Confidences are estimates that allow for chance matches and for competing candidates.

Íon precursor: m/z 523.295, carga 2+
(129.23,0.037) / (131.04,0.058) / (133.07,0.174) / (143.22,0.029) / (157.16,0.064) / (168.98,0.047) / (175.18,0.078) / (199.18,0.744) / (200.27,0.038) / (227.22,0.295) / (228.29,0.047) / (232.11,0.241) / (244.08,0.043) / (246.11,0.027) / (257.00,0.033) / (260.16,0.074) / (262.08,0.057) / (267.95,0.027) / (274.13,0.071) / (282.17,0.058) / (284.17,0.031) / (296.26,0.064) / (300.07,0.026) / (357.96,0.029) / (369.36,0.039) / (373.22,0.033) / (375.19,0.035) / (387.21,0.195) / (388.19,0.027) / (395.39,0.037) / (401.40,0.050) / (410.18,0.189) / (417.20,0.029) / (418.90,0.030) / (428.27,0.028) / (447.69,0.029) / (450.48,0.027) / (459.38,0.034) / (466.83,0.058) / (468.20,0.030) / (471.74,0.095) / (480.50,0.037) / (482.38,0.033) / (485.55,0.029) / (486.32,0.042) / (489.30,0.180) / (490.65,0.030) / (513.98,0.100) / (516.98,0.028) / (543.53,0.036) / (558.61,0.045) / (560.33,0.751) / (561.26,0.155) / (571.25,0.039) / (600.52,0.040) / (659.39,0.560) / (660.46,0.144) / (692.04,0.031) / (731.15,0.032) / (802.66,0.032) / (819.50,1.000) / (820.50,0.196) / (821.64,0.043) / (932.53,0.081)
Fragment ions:
m/z 175.18: y(1)
m/z 262.08: y(2)
m/z 375.19: y(3)
m/z 489.30: y(4)
m/z 560.33: y(5)
m/z 659.39: y(6)
m/z 819.50: y(7)
m/z 410.18: y(7)++
m/z 932.53: y(8)
m/z 227.22: b(2)
m/z 387.21: b(3)
m/z 486.32: b(4)
m/z 157.16: y(1)-H2O
m/z 468.20: b(4)-H2O
m/z 199.18: a(2)
m/z 388.19: b(3) M+1
m/z 561.26: y(5) M+1
m/z 660.46: y(6) M+1
m/z 820.50: y(7) M+1
Sequence: ILC[Carbamidomethyl]VANLSR
Estimated probability: 99%
Modifications: carbamidomethylation on C3
Explained intensity: 69%
Backbone bonds with an ion: 8 of 8
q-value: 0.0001
Source protein: Maltokinase (treS, A0A1S1P8L9)
Protein positions: 488-496
Species: Methylorubrum extorquens
Residues whose order the peaks leave open: none

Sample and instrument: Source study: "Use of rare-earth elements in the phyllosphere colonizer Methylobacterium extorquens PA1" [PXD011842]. Material from Methylorubrum extorquens PA1 was analysed. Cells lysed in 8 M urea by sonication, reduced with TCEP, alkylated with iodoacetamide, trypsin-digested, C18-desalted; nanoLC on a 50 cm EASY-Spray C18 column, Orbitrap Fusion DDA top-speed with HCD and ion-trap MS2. Recorded for this sample: strain: PA1; material: bacterial cells; setting: in planta (Arabidopsis thaliana phyllosphere). Protease for the digest: trypsin. Run on Orbitrap Fusion, fragmented with HCD. Expect fragment mass errors of up to 0.5 m/z.